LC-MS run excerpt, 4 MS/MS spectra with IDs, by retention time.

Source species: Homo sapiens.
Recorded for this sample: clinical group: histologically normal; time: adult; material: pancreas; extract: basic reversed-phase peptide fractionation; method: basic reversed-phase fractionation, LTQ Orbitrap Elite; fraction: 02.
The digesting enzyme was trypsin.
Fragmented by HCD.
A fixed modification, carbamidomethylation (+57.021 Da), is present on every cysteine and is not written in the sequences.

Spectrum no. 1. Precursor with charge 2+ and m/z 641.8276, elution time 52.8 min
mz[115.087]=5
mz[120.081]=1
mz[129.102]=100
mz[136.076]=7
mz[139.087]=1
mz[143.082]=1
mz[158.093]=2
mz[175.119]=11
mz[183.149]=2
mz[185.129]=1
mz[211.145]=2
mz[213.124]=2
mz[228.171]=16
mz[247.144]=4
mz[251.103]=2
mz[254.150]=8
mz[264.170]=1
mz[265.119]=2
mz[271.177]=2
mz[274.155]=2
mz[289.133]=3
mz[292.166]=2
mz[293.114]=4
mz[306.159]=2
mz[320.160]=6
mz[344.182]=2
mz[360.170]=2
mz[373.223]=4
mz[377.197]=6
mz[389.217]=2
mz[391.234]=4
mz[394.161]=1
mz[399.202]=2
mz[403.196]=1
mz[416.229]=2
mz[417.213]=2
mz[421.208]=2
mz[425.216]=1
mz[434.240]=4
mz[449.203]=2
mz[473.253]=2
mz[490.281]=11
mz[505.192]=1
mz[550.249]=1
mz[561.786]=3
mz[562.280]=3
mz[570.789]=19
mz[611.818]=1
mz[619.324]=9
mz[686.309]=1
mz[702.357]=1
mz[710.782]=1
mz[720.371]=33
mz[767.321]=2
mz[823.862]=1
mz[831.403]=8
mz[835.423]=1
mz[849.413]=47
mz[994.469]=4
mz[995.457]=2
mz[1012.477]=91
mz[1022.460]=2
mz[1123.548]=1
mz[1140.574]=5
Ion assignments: 115.087 is a1, 136.076 is immonium Y, 143.082 is b1, 158.093 is y1-17, 175.119 is y1, 185.129 is int. LA, 254.150 is b2-17, 264.170 is int. KY-28, 265.119 is int. YE-28, 271.177 is b2, 289.133 is y2-17, 292.166 is int. KY, 293.114 is int. YE, 306.159 is y2, 344.182 is int. TEL, 360.170 is y3-17, 377.197 is y3, 394.161 is int. YET, 403.196 is int. KYE-18, 416.229 is b3-18, 417.213 is b3-17, 421.208 is int. KYE, 434.240 is b3, 473.253 is y4-17, 490.281 is y4, 561.786 is y9-18^2, 562.280 is y9-17^2, 570.789 is y9^2, 619.324 is y5, 702.357 is y6-18, 720.371 is y6, 831.403 is y7-18, 849.413 is y7, 994.469 is y8-18, 995.457 is y8-17, 1012.477 is y8, 1123.548 is y9-17, 1140.574 is y9
Best candidate: (+43.01)-VKYETELAMR (prob. 99%)

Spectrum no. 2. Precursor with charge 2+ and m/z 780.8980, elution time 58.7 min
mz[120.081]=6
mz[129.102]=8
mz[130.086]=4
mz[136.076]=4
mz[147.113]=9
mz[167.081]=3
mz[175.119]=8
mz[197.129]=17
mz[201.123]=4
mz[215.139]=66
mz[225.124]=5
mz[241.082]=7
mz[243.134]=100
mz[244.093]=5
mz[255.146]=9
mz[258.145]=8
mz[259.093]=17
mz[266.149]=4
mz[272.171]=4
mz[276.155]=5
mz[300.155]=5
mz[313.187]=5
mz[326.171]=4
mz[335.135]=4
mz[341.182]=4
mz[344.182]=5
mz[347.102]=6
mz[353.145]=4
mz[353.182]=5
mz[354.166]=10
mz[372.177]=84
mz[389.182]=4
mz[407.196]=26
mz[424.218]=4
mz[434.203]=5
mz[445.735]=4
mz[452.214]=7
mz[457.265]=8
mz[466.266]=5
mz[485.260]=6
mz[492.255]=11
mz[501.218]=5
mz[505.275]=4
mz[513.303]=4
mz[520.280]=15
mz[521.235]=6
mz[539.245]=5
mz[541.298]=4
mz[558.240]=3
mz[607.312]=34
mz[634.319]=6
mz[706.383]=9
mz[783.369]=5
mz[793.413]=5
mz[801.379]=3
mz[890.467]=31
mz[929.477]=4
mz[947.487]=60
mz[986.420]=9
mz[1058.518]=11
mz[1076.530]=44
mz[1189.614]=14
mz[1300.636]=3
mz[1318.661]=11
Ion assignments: 129.102 is y1-18, 130.086 is y1-17, 147.113 is y1, 201.123 is int. SI, 215.139 is a2, 225.124 is b2-18, 241.082 is int. Q(+0.98)E-18, 243.134 is b2, 258.145 is y2-18, 259.093 is int. Q(+0.98)E, 276.155 is y2, 300.155 is int. IEG, 341.182 is int. GPSV, 344.182 is a3, 354.166 is b3-18, 372.177 is b3, 389.182 is y3-18, 407.196 is y3, 445.735 is y8^2, 457.265 is a4, 485.260 is b4, 501.218 is int. Q(+0.98)EIE, 520.280 is y4, 607.312 is y5, 706.383 is y6, 793.413 is y7, 890.467 is y8, 929.477 is y9-18, 947.487 is y9, 1058.518 is y10-18, 1076.530 is y10, 1189.614 is y11, 1300.636 is y12-18, 1318.661 is y12
Best candidate: LQ(+0.98)EIEGPSVSIMEK (prob. 99%)

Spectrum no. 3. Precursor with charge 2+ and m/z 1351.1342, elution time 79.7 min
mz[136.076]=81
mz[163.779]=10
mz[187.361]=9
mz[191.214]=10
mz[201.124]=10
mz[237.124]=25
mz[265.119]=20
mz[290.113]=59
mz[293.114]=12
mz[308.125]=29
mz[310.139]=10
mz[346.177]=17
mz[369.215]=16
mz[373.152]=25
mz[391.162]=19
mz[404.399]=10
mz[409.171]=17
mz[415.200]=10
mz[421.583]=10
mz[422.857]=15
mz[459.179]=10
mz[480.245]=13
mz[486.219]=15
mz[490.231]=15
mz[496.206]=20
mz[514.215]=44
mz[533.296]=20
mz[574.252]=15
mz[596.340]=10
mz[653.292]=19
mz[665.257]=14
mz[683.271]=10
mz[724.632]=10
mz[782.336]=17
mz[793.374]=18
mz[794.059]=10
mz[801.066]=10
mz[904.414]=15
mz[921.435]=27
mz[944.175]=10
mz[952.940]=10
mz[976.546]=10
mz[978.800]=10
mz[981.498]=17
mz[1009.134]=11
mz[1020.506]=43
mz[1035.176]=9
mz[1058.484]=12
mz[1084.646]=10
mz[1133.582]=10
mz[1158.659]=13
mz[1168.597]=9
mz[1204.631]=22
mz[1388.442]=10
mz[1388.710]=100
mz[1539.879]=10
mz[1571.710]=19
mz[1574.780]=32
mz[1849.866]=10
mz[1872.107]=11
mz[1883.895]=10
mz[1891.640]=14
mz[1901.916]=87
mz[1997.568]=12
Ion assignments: 136.076 is immonium Y, 201.124 is y2-17, 237.124 is int. TY-28, 265.119 is int. TY, 290.113 is b3-18, 293.114 is int. YE, 308.125 is b3, 369.215 is int. PSAI, 490.231 is b5-18, 514.215 is int. PTEGE, 533.296 is y5, 596.340 is int. PSAIVQ, 653.292 is b6-18, 782.336 is b7-18, 793.374 is y7, 904.414 is y8-17, 921.435 is y8, 1020.506 is y9, 1133.582 is y10, 1204.631 is y11, 1388.710 is y13, 1574.780 is y15, 1883.895 is y18-18, 1901.916 is y18
Best candidate: GSYVTYEPTEGEPSAIVQMESDLAK (prob. 85%)

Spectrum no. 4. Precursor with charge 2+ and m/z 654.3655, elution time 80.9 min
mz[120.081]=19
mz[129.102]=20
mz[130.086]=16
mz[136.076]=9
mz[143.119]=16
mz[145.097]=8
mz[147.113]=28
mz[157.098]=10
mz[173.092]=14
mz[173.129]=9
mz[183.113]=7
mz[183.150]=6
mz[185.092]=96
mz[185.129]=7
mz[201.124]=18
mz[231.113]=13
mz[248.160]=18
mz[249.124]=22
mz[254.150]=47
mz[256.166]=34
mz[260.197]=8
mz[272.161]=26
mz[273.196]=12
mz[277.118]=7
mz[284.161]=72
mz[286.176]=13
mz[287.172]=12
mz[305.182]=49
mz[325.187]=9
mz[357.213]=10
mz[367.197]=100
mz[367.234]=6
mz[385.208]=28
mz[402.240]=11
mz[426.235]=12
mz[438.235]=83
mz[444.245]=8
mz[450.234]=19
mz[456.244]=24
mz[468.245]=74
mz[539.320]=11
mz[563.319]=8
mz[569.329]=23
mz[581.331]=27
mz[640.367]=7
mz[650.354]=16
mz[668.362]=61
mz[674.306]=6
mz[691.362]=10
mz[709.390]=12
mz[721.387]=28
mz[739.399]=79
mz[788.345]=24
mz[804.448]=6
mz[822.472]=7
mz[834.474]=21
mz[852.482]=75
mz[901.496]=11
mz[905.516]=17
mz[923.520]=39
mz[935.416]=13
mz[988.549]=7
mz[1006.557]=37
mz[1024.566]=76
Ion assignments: 129.102 is y1-18, 130.086 is y1-17, 136.076 is immonium Y, 145.097 is int. TA-28, 147.113 is y1, 157.098 is a2, 173.092 is int. TA, 173.129 is int. VT-28, 183.113 is int. VT-18, 185.092 is b2, 185.129 is int. AL, 201.124 is int. VT, 248.160 is y2, 254.150 is int. AVT-18, 256.166 is a3, 272.161 is int. AVT, 284.161 is b3, 286.176 is int. TAL, 287.172 is y3-18, 305.182 is y3, 357.213 is a4, 367.197 is b4-18, 385.208 is b4, 438.235 is b5-18, 450.234 is y4-18, 456.244 is b5, 468.245 is y4, 563.319 is y5-18, 569.329 is b6, 581.331 is y5, 640.367 is b7, 650.354 is y6-18, 668.362 is y6, 709.390 is b8-18, 721.387 is y7-18, 739.399 is y7, 822.472 is b9-18, 834.474 is y8-18, 852.482 is y8, 905.516 is y9-18, 923.520 is y9, 1006.557 is y10-18, 1024.566 is y10
Best candidate: (+42.01)-AAVTALASLYGTK (prob. 99%)